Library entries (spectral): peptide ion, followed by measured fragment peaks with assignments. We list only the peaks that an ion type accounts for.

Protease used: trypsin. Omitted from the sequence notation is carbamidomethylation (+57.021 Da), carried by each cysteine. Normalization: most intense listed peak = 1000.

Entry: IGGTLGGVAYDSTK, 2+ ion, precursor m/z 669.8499
228.138: 267 b3
248.165: 207 y2
285.156: 218 int(GGVA)
311.170: 422 b4-H2O
329.184: 250 b4
450.214: 249 y4
613.276: 190 y5
613.305: 190 y13^2
684.320: 653 y6
840.401: 307 y8
879.422: 151 y9-H2O
897.409: 1000 y9
1010.505: 230 y10
1207.578: 104 y13-H2O
1225.584: 151 y13
Certainty: confident, 99%

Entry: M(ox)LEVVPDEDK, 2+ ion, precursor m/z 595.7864
233.137: 566 a2
261.134: 434 b2
262.146: 370 y2
326.174: 289 b3-CH4SO
342.129: 214 int(PDE)
373.173: 312 y3-H2O
390.171: 330 b3
391.183: 191 y3
425.245: 69 b4-CH4SO
506.214: 185 y4
585.254: 254 y5-H2O
603.267: 1000 y5
702.339: 132 y6
801.406: 162 y7
Certainty: confident, 99%